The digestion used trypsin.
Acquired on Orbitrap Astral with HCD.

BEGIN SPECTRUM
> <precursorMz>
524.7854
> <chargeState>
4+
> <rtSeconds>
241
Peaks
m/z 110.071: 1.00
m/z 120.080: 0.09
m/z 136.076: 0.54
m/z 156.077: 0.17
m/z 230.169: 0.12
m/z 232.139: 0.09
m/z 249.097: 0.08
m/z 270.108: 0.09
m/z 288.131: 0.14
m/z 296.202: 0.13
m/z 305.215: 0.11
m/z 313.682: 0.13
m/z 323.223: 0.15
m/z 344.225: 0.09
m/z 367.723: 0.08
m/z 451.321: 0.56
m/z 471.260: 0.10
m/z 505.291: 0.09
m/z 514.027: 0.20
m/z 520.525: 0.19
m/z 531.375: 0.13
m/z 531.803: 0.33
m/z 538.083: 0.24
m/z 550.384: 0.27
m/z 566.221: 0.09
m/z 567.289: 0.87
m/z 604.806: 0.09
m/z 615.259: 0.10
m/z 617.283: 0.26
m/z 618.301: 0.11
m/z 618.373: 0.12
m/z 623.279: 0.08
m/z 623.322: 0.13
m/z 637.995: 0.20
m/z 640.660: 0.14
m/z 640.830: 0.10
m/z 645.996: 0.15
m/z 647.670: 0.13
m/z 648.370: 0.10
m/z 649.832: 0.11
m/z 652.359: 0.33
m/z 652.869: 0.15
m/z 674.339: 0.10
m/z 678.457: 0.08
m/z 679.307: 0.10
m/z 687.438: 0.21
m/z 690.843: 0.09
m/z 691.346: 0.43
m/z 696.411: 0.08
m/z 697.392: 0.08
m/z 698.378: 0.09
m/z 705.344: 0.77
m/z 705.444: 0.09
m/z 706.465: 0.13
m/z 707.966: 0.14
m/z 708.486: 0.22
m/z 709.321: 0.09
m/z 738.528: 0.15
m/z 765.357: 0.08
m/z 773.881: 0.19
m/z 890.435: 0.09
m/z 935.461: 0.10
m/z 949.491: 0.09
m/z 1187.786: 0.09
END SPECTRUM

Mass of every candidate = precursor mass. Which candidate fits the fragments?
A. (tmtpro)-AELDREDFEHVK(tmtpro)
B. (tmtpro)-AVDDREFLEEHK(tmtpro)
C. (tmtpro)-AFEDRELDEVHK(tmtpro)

The answer is A. Matched b and y ions stand at 10 for A, 1 for B and 6 for C.

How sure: high, 99%
Peak assignments:
110.071  immonium H
120.080  immonium F
305.215  tag ion
344.225  y3^2
451.321  y1
505.291  b2
520.525  precursor-NH3^4
550.384  y2
567.289  b7^2
618.373  b3
640.830  b8^2
687.438  y3
705.344  b9^2
765.357  b10-NH3^2
773.881  b10^2